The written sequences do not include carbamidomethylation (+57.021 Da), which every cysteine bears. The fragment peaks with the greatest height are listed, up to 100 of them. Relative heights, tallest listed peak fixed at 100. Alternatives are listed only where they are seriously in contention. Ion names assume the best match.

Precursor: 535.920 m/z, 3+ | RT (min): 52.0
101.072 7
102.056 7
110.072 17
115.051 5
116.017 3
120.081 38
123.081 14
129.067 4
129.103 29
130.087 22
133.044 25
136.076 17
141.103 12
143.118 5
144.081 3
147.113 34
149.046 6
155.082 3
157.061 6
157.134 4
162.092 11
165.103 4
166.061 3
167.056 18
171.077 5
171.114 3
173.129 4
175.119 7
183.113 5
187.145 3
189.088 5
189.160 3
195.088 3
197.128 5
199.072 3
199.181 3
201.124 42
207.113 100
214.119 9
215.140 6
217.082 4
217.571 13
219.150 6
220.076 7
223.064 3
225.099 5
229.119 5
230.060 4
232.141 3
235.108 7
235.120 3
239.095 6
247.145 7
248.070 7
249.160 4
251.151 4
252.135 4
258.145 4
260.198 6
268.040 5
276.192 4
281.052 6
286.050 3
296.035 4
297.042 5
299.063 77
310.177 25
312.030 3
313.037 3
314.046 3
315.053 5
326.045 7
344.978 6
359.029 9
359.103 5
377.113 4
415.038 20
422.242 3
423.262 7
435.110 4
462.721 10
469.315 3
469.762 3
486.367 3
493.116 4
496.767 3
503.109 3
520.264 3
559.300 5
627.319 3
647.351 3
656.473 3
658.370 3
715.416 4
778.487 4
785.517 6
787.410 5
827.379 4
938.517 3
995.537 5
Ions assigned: 102.056 [immonium E] | 120.081 [immonium F] | 129.103 [y1-H2O+] | 130.087 [y1-NH3+] | 133.044 [immonium C(cam)] | 136.076 [immonium Y] | 147.113 [y1+] | 207.113 [a2+] | 235.108 [b2+] | 310.177 [y2+] | 359.103 [int CSE-H2O] | 377.113 [int CSE] | 423.262 [y3+] | 469.315 [int K(gg)LL] | 469.762 [y6++] | 778.487 [y5+] | 938.517 [y6+] | 995.537 [y7+]
Candidate peptides:
* SFCSEGCK(gg)LLYK [99%]
Mods: a diglycine remnant of ubiquitin on K8 | Chemical formula: C69H108N18O22S2 | Intensity explained: 38% | Backbone bonds with an ion: 7 of 11 | Protein: Zinc finger MYM-type protein 4 (ZMYM4, Q5VZL5) | Residues: 750-761 | Organism: Homo sapiens | Stretches of unproven order: S1-F2, C3-E5, K8-L9

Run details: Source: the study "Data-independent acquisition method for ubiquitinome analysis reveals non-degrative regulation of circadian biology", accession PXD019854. The sample was taken from Homo sapiens. Sample conditions: strain: U2OS; material: cells; treatment: MG132 (proteasome inhibitor); dose: 10 µM; time: 4 h; medium: DMEM with 10% fetal bovine serum; extract: diGly (K-ε-GG) antibody enrichment; fraction: pool P1. Cleavage enzyme: trypsin. Acquired on Q Exactive with HCD.